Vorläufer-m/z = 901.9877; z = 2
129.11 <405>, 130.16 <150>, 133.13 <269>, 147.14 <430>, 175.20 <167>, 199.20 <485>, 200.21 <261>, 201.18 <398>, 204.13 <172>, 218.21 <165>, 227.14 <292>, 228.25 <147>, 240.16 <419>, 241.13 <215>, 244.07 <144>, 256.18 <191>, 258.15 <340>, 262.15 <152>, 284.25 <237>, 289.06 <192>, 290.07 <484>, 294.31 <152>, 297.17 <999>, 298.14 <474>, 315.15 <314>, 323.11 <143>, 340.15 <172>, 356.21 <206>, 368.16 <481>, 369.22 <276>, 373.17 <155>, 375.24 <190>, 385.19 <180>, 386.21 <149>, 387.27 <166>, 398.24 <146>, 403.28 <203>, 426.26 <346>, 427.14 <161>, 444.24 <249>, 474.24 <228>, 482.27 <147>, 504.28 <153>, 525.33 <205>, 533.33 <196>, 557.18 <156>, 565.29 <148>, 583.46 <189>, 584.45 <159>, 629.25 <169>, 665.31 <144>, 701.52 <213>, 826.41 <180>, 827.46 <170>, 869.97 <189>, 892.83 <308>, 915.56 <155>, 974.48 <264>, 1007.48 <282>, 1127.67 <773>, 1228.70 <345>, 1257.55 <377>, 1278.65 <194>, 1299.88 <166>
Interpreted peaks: 175.20: y1 +R | 375.24: y3 +LS | 474.24: y4 +V | 701.52: y6 +KV | 915.56: y8 +VD | 1127.67: y10 +PD | 1228.70: y11 +T | 1299.88: y12 +A | 290.07: b3 +AAM(ox) | 403.28: b4 +L | 504.28: b5 +T | 244.07: y2-H2O | 385.19: b4-H2O | 557.18: b6-H2O | 262.15: y2 or a3 | 892.83: precursor-H2O^2
Suggested sequence: AAM(ox)LTATPDVDKVVLSR - 99%
PTMs: oxidation on M3
Chemical formula: C77H135N21O26S
Matched intensity: 25%
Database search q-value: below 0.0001
Measured neutral mass: 1801.961 Da
Residues the ladder does not order: A1-M3, P8-D9, V10-D11, K12-V13, L15-S16

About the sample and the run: The sample material stems from Salmonella phage SPN3US. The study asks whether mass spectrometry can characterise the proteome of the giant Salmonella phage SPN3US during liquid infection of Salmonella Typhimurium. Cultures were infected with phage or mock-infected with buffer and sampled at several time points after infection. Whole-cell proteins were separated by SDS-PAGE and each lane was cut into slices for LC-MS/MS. Recorded for this sample: material: cells; medium: M9CA medium with glucose. Enzyme: trypsin. The spectra were recorded on Orbitrap Fusion Lumos. Fragments were measured at unit resolution, so match them within 0.5 m/z.